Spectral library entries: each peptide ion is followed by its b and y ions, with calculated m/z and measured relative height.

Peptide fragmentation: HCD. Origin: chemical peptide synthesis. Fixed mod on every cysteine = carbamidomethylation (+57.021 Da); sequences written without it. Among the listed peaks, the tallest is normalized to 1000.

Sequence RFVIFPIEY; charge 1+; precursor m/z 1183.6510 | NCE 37
<peaks>
    mass=182.081, height=143 <y1>
    mass=304.177, height=428 <b2>
    mass=403.245, height=643 <b3>
    mass=516.329, height=1000 <b4>
    mass=521.261, height=857 <y4>
    mass=663.398, height=714 <b5>
    mass=668.329, height=322 <y5>
    mass=873.535, height=250 <b7>
    mass=1002.577, height=571 <b8>
</peaks>

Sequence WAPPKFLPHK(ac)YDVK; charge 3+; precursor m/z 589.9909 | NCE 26
<peaks>
    mass=147.113, height=40 <y1>
    mass=246.181, height=270 <y2>
    mass=258.124, height=150 <b2>
    mass=464.748, height=40 <y7^2>
    mass=524.271, height=10 <y4>
    mass=622.851, height=10 <b10^2>
    mass=658.872, height=30 <y10^2>
    mass=694.377, height=20 <y5>
    mass=707.398, height=170 <y11^2>
    mass=755.924, height=1000 <y12^2>
    mass=761.896, height=130 <b12^2>
    mass=791.443, height=80 <y13^2>
    mass=811.430, height=10 <b13^2>
    mass=831.436, height=10 <y6>
    mass=840.477, height=10 <b7>
    mass=928.489, height=50 <y7>
    mass=1041.573, height=10 <y8>
    mass=1188.641, height=20 <y9>
</peaks>

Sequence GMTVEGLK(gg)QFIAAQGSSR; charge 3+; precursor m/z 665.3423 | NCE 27
<peaks>
    mass=175.119, height=30 <y1>
    mass=189.069, height=70 <b2>
    mass=262.151, height=20 <y2>
    mass=267.635, height=20 <y5^2>
    mass=290.117, height=130 <b3>
    mass=303.154, height=30 <y6^2>
    mass=338.672, height=30 <y7^2>
    mass=349.183, height=30 <y3>
    mass=389.185, height=40 <b4>
    mass=395.214, height=30 <y8^2>
    mass=406.204, height=270 <y4>
    mass=468.749, height=20 <y9^2>
    mass=529.769, height=30 <b9^2>
    mass=532.778, height=20 <y10^2>
    mass=534.263, height=270 <y5>
    mass=603.303, height=50 <b10^2>
    mass=605.300, height=440 <y6>
    mass=653.847, height=140 <y11^2>
    mass=659.845, height=20 <b11^2>
    mass=676.337, height=1000 <y7>
    mass=688.333, height=50 <b7>
    mass=695.363, height=20 <b12^2>
    mass=710.389, height=30 <y12^2>
    mass=738.900, height=120 <y13^2>
    mass=789.421, height=290 <y8>
    mass=794.911, height=90 <b14^2>
    mass=803.421, height=200 <y14^2>
    mass=852.955, height=120 <y15^2>
    mass=903.479, height=120 <y16^2>
    mass=930.471, height=70 <b8>
    mass=936.490, height=170 <y9>
    mass=1058.530, height=60 <b9>
    mass=1064.548, height=90 <y10>
    mass=1205.598, height=110 <b10>
    mass=1306.686, height=10 <y11>
    mass=1318.682, height=30 <b11>
</peaks>

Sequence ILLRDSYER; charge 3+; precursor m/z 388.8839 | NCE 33
<peaks>
    mass=175.119, height=300 <y1>
    mass=227.175, height=30 <b2>
    mass=304.162, height=40 <y2>
    mass=413.196, height=50 <y6^2>
    mass=467.225, height=30 <y3>
    mass=469.738, height=610 <y7^2>
    mass=526.280, height=1000 <y8^2>
    mass=554.257, height=150 <y4>
    mass=669.284, height=170 <y5>
</peaks>

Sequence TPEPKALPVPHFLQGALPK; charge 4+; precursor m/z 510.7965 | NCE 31
<peaks>
    mass=147.113, height=80 <y1>
    mass=199.108, height=170 <b2>
    mass=244.166, height=410 <y2>
    mass=277.153, height=20 <b5^2>
    mass=312.671, height=20 <b6^2>
    mass=328.150, height=60 <b3>
    mass=357.250, height=40 <y3>
    mass=369.213, height=110 <b7^2>
    mass=389.889, height=10 <b11^3>
    mass=417.740, height=80 <b8^2>
    mass=435.256, height=160 <y12^3>
    mass=467.274, height=50 <b9^2>
    mass=485.308, height=90 <y5>
    mass=505.793, height=160 <y9^2>
    mass=515.800, height=10 <b10^2>
    mass=539.328, height=40 <y15^3>
    mass=553.298, height=50 <b5>
    mass=554.319, height=1000 <y10^2>
    mass=571.679, height=180 <y16^3>
    mass=584.330, height=60 <b11^2>
    mass=603.853, height=60 <y11^2>
    mass=613.367, height=90 <y6>
    mass=624.335, height=150 <b6>
    mass=647.044, height=110 <y18^3>
    mass=652.380, height=390 <y12^2>
    mass=657.864, height=40 <b12^2>
    mass=708.922, height=50 <y13^2>
    mass=714.406, height=20 <b13^2>
    mass=726.451, height=120 <y7>
    mass=737.419, height=90 <b7>
    mass=744.440, height=50 <y14^2>
    mass=778.435, height=20 <b14^2>
    mass=806.946, height=50 <b15^2>
    mass=808.488, height=20 <y15^2>
    mass=842.464, height=40 <b16^2>
    mass=857.014, height=60 <y16^2>
    mass=873.519, height=160 <y8>
    mass=933.540, height=20 <b9>
    mass=1010.578, height=40 <y9>
    mass=1107.631, height=110 <y10>
</peaks>

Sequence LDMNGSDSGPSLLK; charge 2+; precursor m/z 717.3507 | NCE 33
<peaks>
    mass=147.113, height=260 <y1>
    mass=229.118, height=700 <b2>
    mass=260.197, height=270 <y2>
    mass=360.159, height=80 <b3>
    mass=373.281, height=100 <y3>
    mass=460.313, height=40 <y4>
    mass=474.202, height=60 <b4>
    mass=531.223, height=30 <b5>
    mass=537.775, height=40 <y11^2>
    mass=557.366, height=230 <y5>
    mass=603.295, height=40 <y12^2>
    mass=614.387, height=350 <y6>
    mass=618.255, height=10 <b6>
    mass=701.419, height=570 <y7>
    mass=816.446, height=470 <y8>
    mass=903.478, height=390 <y9>
    mass=960.500, height=1000 <y10>
    mass=1074.543, height=720 <y11>
    mass=1174.505, height=20 <b12>
    mass=1205.583, height=230 <y12>
    mass=1320.610, height=170 <y13>
</peaks>

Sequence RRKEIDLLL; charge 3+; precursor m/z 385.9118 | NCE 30
<peaks>
    mass=132.102, height=230 <y1>
    mass=245.186, height=20 <y2>
    mass=285.677, height=20 <b4^2>
    mass=342.219, height=20 <b5^2>
    mass=399.733, height=1000 <b6^2>
    mass=456.275, height=530 <b7^2>
    mass=512.817, height=340 <b8^2>
    mass=798.458, height=10 <b6>
    mass=911.542, height=10 <b7>
</peaks>